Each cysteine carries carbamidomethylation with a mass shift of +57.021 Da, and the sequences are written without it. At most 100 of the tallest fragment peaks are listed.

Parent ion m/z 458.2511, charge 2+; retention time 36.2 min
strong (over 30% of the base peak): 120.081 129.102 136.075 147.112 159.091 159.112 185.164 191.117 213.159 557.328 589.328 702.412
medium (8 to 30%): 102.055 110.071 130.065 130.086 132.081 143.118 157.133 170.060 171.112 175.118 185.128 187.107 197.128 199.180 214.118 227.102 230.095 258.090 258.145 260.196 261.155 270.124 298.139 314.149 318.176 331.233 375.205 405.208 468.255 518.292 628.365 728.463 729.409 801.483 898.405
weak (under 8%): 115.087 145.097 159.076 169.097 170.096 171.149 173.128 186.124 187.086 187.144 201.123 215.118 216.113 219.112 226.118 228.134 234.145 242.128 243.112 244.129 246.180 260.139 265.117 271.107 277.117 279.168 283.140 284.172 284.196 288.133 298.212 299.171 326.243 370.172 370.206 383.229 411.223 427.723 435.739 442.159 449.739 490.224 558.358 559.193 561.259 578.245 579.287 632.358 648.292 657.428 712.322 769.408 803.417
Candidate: WTAPEALK
Certainty: 0.80
Other candidates: WTAPEAIK 0.15
The I/L forms fit the peaks equally well.
Assigned peaks, assuming the first:
- 159.091: W immonium
- 129.102: y1-H2O
- 147.112: y1
- 557.328: y5
- 628.365: y6
- 729.409: y7
- 130.086: y1-NH3
- 331.233: y3
- 260.196: y2
- 102.055: E immonium
- 270.124: b2-H2O
- 449.739: parent-NH3++
- 279.168: y5++
- 260.139: a2
- 288.133: b2

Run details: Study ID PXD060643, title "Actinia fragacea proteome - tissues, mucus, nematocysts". Sample source (organism): Actinia fragacea. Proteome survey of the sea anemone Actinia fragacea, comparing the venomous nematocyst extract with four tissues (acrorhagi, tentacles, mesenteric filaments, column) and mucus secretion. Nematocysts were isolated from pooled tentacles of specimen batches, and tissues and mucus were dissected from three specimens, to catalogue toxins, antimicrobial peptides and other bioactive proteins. Recorded for this sample: material: nematocysts; extract: SDT buffer protein extract, trypsin digest. Enzyme: trypsin. Instrument | Q Exactive HF.